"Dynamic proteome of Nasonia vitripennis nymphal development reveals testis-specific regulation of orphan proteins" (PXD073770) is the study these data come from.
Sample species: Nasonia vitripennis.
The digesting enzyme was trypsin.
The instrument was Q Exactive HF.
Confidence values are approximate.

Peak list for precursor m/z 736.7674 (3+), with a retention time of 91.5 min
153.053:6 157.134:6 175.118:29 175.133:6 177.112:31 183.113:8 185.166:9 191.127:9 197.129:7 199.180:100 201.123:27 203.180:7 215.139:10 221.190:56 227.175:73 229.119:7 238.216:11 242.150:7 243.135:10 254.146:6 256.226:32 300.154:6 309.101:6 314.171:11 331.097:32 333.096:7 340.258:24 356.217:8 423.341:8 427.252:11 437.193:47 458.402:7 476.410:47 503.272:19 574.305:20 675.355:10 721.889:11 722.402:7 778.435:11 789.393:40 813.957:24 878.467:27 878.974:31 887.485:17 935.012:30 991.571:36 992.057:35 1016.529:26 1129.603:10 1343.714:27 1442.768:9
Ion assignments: 175.12: y(1), 199.18: a(2), 201.12: int. LD-CO, 227.18: b(2), 229.12: int. LD, 314.17: int. LEA, 340.26: b(3), 356.22: int. LLE, 427.25: int. LLEA, 721.89: y(12)++, 778.44: y(13)++, 813.96: y(14)++, 878.47: y(15)++, 878.97: y(15)++ isotope, 887.49: y(7), 935.01: y(16)++, 991.57: y(17)++, 1016.53: y(8), 1129.60: y(9), 1343.71: y(11), 1442.77: y(12)
Proposed sequence: LILLEAIVDVIEKENLLDR (confidence 99%)
Mods: none
Mass error: +1.2 ppm
Intensity explained: 52%
Bond coverage: 11 of 18
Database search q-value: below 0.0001
Species: Nasonia vitripennis
Order not fixed by the main ion series: D9-V10, K13-D18